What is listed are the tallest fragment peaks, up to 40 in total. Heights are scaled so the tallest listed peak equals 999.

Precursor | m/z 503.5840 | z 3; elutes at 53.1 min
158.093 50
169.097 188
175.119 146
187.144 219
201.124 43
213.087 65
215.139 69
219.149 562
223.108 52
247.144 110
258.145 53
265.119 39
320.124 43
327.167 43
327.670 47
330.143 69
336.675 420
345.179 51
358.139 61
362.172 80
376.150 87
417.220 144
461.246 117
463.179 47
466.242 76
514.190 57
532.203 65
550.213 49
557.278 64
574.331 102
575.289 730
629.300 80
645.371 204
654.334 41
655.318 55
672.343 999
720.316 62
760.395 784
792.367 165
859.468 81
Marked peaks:
158.093,y1-NH3
169.097,PA internal
175.119,y1
201.124,SL internal
213.087,b2-H2O
258.145,SLG internal
265.119,TY internal
327.670,y7-H2O²⁺
330.143,ASGN internal
336.675,y7²⁺
345.179,SSLG internal
376.150,b3-H2O
417.220,y4
463.179,b4-H2O
550.213,b5-H2O
557.278,y6-H2O
575.289,y6
654.334,y7-H2O
655.318,y7-NH3
672.343,y7
720.316,b7-H2O
Candidate sequences:
1) ETYSSLGVPASGNAR 90%
Modifications: none
Chemical formula: C63H101N19O24
Calculated monoisotopic mass: 1507.7267 Da
Precursor error: +2.3 ppm
Explained intensity: 54%
Bond coverage: 4 of 14
Stretches of unproven order: E1-V8, A10-S11, G12-A14

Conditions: Proteins were cut into peptides with trypsin. Spectrometer: Q Exactive.